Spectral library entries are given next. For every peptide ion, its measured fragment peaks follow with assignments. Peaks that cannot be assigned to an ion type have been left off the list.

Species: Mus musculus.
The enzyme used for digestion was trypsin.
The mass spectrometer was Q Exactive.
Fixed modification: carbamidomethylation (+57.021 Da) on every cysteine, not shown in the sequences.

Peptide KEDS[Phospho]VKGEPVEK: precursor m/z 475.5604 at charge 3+
129.103 <100> [y1-18]
658.339 <33> [y6]
472.278 <31> [y4]
258.145 <29> [b2]
147.113 <26> [y1]
130.087 <25> [y1-17]
276.156 <17> [y2]
240.134 <12> [b2-18]
541.263 <10> [b5-98]
169.133 <10> [int(PV-28)]
197.128 <8> [int(PV)]
786.436 <5> [y7]
241.118 <5> [b2-17]
284.125 <4> [int(GEP)]
356.146 <4> [b3-17]
326.171 <3> [int(EPV)]
535.282 <3> [y10-98^2]
393.725 <3> [y7^2]
640.336 <3> [y6-18]
159.076 <3> [int(GE-28)]
590.797 <2> [b11-98^2]
187.071 <2> [int(GE)]
236.643 <2> [y4^2]
Assignment confidence: 99%